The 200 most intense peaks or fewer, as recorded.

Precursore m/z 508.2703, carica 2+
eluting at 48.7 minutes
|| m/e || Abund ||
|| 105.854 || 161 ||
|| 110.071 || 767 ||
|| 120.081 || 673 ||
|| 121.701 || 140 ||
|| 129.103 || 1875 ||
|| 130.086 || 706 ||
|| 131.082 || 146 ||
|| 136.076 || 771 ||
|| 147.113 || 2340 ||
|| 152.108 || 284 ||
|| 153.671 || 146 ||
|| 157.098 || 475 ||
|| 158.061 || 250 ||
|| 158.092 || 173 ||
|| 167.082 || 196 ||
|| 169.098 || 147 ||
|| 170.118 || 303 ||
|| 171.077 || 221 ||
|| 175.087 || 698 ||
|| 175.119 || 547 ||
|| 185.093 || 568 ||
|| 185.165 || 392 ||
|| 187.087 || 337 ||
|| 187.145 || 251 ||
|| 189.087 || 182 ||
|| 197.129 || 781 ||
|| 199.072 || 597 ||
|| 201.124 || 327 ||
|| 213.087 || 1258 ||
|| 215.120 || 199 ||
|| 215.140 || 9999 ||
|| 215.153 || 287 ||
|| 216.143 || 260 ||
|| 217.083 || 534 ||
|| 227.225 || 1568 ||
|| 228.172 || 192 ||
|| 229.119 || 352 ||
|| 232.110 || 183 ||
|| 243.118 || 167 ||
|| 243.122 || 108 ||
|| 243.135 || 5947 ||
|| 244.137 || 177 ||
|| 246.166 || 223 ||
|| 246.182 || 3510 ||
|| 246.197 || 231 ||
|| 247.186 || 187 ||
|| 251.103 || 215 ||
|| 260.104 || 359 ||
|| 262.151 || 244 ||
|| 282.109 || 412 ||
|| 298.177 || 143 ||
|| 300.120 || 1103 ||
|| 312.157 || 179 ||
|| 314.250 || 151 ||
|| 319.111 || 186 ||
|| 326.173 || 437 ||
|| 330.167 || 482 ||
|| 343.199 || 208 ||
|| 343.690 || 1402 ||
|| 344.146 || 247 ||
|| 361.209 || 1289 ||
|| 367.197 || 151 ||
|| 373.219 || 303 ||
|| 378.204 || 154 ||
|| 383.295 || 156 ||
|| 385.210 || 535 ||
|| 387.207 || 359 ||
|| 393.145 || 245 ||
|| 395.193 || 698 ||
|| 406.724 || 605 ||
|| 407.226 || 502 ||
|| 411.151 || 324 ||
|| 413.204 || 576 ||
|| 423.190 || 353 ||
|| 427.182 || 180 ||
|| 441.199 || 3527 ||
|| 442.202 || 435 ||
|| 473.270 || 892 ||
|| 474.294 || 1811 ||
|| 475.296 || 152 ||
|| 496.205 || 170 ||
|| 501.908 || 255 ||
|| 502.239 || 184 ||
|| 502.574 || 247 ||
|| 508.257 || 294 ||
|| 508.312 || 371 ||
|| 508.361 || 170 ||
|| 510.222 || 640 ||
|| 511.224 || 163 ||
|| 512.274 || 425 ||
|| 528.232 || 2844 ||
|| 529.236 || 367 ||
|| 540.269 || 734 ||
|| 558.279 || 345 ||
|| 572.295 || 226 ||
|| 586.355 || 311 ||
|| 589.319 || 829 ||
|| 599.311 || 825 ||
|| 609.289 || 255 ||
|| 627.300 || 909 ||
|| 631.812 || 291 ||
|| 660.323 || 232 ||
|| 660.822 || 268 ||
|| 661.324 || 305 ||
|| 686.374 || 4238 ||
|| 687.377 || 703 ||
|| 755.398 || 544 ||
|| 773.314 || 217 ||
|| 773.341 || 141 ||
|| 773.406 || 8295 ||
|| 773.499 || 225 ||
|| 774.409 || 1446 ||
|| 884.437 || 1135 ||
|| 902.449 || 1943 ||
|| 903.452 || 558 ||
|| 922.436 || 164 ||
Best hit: LESPDLDVK - high, 99%
Calculated mass: 1014.5233 Da
Mass error: +2.7 ppm
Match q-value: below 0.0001
Source protein: AHNAK nucleoprotein (ahnak, F1QZ50)
Protein positions: 3008-3016
Protein's organism: Danio rerio
Neutral mass: 1014.526 Da
Order taken from the database: none
Annotation: a2 at 215.140, y7 at 773.406, b2 at 243.135, y6 at 686.374, int PDLD at 441.199, y2 at 246.182, y1 at 147.113, y8 at 902.449, y1-H2O at 129.103, y4 at 474.294, y7 13C at 774.409, y6 2+ at 343.690, y3 at 361.209, int PD at 213.087, y8-H2O at 884.437, int SPD at 300.120, y5 at 589.319, int PDLDV at 540.269, y1-NH3 at 130.086, y6 13C at 687.377, int ES-H2O at 199.072, int SPDL at 413.204, int SP at 185.093, y8 13C at 903.452, y7-H2O at 755.398, int ES at 217.083, b3 at 330.167, int SP-CO at 157.098, int PDL at 326.173, int PDLD 13C at 442.202, int SPD-H2O at 282.109, y7 2+ at 387.207, int DL at 229.119, int DL-CO at 201.124, a2 13C at 216.143, int DLD at 344.146, y5-NH3 at 572.295, y3-H2O at 343.199, int SP-H2O at 167.082, y2-H2O at 228.172, y2 13C at 247.186, int ES-CO at 189.087, b3-H2O at 312.157, b2 13C at 244.137, y7-H2O 2+ at 378.204, y4 13C at 475.296

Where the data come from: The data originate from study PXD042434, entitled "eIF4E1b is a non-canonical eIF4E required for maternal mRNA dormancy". Species: Danio rerio. Enzyme used for proteolysis: trypsin. How were the ions fragmented? By HCD.